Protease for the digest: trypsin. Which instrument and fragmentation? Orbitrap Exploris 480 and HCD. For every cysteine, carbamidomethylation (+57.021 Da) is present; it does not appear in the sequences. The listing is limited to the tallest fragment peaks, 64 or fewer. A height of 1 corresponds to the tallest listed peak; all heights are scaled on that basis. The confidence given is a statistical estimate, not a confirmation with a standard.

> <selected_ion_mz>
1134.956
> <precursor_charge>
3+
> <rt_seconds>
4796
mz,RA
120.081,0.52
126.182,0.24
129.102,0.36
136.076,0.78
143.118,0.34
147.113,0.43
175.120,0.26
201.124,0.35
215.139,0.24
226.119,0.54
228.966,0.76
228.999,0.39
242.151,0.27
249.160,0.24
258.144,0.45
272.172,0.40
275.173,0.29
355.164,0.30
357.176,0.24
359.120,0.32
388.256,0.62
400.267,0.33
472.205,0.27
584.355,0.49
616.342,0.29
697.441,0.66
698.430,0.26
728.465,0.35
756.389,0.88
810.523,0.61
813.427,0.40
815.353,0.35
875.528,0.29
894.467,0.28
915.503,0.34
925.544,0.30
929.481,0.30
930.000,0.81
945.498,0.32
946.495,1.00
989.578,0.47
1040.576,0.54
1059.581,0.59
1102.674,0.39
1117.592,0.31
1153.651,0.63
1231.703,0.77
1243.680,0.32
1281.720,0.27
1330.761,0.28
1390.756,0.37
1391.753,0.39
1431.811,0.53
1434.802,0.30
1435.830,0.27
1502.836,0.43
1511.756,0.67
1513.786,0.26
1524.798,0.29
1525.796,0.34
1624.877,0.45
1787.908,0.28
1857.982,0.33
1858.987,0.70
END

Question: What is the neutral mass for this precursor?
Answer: 3401.846 Da, from (m/z − 1.00728) × 3.

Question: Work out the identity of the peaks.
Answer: {"147.113": "y1 +K", "275.173": "y2 +Q", "388.256": "y3 +I", "728.465": "y7", "875.528": "y8 +F", "989.578": "y9 +N", "1102.674": "y10 +L", "1231.703": "y11 +E", "1330.761": "y12 +V", "1431.811": "y13 +T", "1502.836": "y14 +A", "584.355": "b5", "697.441": "b6 +I", "810.523": "b7 +I", "925.544": "b8 +D", "1040.576": "b9 +D", "1153.651": "b10 +I", "1281.720": "b11 +Q", "1511.756": "b13 +DD", "756.389": "b13++", "1624.877": "b14 +I", "1787.908": "b15 +Y", "894.467": "b15++", "129.102": "y1-H2O", "258.144": "y2-NH3", "120.081": "b2-NH3++", "201.124": "VT internal", "242.151": "IQ internal", "357.176": "DIQ internal", "359.120": "QDD internal", "472.205": "DDIQ internal", "136.076": "imm Y"}

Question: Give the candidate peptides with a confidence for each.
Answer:
* RVTQVIIDDIQDDIYIATVELNFGGLIIQK 99%

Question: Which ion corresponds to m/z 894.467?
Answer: m/z 894.467 is labelled b15++, which refers to the first 15 residues (RVTQVIIDDIQDDIY), charge 2+.

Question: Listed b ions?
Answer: b5, b6, b7, b8, b9, b10, b11, b13, b14 and b15.

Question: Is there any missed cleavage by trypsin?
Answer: Yes: after R1 (1 in all).

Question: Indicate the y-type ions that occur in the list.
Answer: y1, y2, y3, y7, y8, y9, y10, y11, y12, y13 and y14.